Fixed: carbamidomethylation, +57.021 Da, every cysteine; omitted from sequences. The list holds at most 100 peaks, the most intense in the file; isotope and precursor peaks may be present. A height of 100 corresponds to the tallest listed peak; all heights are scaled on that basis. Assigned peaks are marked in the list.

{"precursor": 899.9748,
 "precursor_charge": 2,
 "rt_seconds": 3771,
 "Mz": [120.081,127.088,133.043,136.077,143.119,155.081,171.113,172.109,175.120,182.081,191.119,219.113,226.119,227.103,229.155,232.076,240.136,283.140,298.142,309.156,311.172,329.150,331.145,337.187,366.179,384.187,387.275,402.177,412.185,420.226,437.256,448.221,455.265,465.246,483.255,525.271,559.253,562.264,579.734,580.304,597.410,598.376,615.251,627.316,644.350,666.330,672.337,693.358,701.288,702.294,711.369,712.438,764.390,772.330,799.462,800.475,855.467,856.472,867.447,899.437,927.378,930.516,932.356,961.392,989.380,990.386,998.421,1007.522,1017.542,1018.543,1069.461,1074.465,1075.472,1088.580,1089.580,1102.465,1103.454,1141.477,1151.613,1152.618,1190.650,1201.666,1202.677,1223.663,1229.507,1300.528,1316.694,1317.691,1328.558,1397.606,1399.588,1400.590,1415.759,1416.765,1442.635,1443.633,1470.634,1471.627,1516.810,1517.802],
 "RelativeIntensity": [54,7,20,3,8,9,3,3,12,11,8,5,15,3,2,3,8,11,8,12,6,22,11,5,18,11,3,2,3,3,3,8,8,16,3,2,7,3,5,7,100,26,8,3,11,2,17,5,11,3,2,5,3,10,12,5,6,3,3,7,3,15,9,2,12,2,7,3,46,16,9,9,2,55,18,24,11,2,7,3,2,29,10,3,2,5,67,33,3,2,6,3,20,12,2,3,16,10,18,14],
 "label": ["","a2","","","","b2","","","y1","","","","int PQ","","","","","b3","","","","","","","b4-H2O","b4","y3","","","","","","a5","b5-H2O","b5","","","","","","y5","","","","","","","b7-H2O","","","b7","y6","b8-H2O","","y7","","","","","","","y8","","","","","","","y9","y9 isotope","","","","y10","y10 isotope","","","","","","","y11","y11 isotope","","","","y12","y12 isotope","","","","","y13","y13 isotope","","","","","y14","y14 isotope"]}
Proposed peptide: GPQTVDLASMSDPILVR - 99%
Modified residues: none
Molecular formula: C77H131N21O26S
Error: +3.1 ppm
Explained intensity: 54%
Bond coverage: 13 of 16
Protein's organism: Brucella abortus

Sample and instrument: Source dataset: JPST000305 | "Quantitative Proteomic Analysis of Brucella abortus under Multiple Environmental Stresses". Sample species: Brucella abortus. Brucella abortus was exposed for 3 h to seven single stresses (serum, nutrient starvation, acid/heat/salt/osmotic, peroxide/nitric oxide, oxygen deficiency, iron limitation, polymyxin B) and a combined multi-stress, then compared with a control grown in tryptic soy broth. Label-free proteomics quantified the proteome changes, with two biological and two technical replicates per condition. Digestion of the proteins employed trypsin. MS instrument: Q Exactive.